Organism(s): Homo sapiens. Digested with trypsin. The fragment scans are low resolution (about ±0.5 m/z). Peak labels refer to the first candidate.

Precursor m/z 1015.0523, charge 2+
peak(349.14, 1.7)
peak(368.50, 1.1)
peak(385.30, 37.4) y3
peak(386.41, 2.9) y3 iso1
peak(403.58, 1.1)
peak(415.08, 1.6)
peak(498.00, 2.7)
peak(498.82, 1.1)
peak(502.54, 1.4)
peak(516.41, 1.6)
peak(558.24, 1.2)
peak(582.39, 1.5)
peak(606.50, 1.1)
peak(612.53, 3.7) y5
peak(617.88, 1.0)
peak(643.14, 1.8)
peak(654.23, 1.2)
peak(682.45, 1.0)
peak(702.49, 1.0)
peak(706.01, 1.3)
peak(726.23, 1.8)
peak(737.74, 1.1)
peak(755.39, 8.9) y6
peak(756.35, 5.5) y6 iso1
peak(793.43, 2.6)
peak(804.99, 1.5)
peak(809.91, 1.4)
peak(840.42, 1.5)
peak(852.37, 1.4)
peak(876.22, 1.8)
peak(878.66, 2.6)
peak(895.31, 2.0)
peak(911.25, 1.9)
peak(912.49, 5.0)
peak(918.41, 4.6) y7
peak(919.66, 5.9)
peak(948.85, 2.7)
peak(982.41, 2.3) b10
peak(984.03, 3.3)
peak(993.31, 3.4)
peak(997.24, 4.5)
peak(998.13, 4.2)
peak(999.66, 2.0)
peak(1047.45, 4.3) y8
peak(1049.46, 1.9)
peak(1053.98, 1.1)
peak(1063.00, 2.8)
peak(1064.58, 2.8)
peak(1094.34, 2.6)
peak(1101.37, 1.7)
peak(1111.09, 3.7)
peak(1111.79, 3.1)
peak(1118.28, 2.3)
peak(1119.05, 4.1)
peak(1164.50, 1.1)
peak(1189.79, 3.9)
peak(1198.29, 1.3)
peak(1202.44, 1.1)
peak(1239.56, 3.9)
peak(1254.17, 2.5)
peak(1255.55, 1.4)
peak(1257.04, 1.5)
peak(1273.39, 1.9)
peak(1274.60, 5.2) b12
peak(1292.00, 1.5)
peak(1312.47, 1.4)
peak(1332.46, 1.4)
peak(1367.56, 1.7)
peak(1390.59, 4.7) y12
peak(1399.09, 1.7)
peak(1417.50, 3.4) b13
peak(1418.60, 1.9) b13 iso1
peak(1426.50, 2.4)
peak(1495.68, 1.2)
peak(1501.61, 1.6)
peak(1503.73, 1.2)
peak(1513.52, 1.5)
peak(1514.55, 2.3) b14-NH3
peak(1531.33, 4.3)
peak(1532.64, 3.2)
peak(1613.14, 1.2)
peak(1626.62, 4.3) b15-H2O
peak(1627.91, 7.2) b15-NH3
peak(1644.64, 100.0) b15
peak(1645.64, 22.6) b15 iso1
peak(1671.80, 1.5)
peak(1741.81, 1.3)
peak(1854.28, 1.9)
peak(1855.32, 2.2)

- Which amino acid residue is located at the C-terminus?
  R (arginine).

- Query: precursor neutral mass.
  2028.090 Da, where the mass equals 2 times (m/z − 1.00728).

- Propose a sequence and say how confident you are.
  {"GLIEIISNAAEYE(me)NIPIR": "fairly confident"}

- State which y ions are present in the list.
  y3, y5, y6, y7, y8 and y12.